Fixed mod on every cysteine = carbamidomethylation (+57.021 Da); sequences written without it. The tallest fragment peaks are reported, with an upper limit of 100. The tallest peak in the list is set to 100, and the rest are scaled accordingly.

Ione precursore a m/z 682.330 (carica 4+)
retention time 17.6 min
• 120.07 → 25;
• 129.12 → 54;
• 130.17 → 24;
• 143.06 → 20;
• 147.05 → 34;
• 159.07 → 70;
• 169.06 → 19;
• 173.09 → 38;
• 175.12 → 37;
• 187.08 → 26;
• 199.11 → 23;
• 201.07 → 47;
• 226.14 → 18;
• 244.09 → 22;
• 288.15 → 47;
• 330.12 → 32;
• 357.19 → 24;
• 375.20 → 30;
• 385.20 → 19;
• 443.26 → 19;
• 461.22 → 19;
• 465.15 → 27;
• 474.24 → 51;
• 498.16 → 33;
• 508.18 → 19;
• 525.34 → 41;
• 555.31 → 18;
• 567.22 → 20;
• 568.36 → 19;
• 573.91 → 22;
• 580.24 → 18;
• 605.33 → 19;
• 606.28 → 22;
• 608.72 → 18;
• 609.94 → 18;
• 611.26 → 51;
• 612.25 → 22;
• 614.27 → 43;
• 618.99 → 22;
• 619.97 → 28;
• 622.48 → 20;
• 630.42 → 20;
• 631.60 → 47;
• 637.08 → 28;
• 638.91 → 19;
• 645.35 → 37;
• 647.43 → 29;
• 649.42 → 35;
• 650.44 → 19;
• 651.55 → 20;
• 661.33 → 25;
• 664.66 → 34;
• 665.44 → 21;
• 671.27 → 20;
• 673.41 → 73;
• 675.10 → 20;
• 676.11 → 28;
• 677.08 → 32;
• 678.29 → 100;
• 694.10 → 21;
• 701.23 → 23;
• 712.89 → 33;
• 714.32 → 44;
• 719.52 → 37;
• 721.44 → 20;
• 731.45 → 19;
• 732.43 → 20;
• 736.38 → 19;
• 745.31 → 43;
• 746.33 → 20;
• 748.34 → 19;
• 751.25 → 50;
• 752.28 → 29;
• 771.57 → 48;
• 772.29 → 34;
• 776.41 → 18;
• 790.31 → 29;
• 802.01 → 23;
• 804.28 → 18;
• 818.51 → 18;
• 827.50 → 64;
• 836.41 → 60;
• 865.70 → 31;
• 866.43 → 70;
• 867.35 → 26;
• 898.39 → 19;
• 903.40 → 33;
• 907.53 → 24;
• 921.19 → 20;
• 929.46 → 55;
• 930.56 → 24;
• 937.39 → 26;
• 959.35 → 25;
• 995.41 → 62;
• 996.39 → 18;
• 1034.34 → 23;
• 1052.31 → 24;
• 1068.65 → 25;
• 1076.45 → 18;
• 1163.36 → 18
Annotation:
175.12	y(1)
375.20	y(3)
474.24	y(4)
611.26	y(5)
995.41	y(8)
719.52	y(12)(2+)
525.34	b(4)
645.35	b(10)(2+)
745.31	b(12)(2+)
802.01	b(13)(2+)
866.43	b(14)(2+)
244.09	y(2)-18
357.19	y(3)-18
508.18	b(4)-17
790.31	b(6)-18
159.07	W immonium
612.25	y(5)+i
996.39	y(8)+i
Peptide call: [Gln->pyro-Glu]-QEQRPWQESHAELEQQQHVISR
Match confidence: 0.99
Chemical formula: C116H176N38O39
Bonds covered: 9 of 21
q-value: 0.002
Residues whose order the peaks leave open: Q1-R4, P5-H10, A11-E12, I20-S21

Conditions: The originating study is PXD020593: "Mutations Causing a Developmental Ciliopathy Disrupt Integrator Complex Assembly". The study covers Drosophila melanogaster and Homo sapiens. enzyme=trypsin. Acquired on Orbitrap Fusion. Expect fragment mass errors of up to 0.5 m/z.